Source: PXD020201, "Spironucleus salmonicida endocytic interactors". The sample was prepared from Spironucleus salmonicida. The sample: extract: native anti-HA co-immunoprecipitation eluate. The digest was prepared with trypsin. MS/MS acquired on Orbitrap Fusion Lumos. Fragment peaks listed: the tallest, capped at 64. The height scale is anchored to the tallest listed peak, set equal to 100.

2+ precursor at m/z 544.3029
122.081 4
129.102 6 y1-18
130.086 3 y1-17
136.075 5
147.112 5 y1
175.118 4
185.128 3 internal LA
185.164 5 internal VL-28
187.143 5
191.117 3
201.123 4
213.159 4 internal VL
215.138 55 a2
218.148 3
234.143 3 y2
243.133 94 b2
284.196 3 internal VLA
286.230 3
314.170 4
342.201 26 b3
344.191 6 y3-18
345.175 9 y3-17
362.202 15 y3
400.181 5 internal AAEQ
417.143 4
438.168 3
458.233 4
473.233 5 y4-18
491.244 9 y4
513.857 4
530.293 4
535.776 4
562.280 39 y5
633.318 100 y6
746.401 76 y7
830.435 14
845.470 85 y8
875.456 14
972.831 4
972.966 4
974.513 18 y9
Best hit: LEVLAAEQSK
Posterior probability: 0.99
Mass error: -0.8 ppm
Intensity explained: 86%
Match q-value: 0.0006
Order not fixed by the main ion series: none